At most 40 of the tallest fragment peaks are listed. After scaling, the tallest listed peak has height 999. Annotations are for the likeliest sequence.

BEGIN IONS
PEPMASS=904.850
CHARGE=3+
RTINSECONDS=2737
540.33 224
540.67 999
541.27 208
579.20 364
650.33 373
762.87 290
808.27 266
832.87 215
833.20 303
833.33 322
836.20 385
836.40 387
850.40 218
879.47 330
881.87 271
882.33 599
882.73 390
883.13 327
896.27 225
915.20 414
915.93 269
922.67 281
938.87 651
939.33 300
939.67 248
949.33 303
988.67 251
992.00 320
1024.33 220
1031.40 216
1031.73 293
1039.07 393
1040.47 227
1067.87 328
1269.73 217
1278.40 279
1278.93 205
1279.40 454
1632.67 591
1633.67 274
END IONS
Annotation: 579.20 -> y2 +QK[+304.2071], 650.33 -> y3 +A, 836.40 -> y5 +GE, 949.33 -> y6 +L, 1632.67 -> y13, 850.40 -> b2 +[+304.2071]-LK[+304.2071], 540.67 -> b4++ +DD, 833.20 -> b10++, 882.33 -> b11++ +V, 938.87 -> b12++ +L, 1031.73 -> b14++ +GE, 1067.87 -> b15++ +A, 1031.40 -> y7-NH3, 808.27 -> y13-NH3++ or y13-H2O++, 1633.67 -> y13 iso1
Potential peptides:
#1 [+304.2071]-LK[+304.2071]DDPSQSANVLGEAQK[+304.2071] [85%]
Protein match: Immunoglobulin G-binding protein A (spa, P38507)
Protein's organism: Staphylococcus aureus
Residues whose order the peaks leave open: L1-K2, P5-N10, G13-E14, Q16-K17

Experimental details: organism=Homo sapiens. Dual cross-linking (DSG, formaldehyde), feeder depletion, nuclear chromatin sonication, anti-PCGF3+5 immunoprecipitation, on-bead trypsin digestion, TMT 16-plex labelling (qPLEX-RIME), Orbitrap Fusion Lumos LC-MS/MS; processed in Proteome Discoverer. enzyme=trypsin. Recorded with CID fragmentation (instrument: Orbitrap Fusion Lumos). Fragment masses are of low resolution, good to about 0.5 m/z.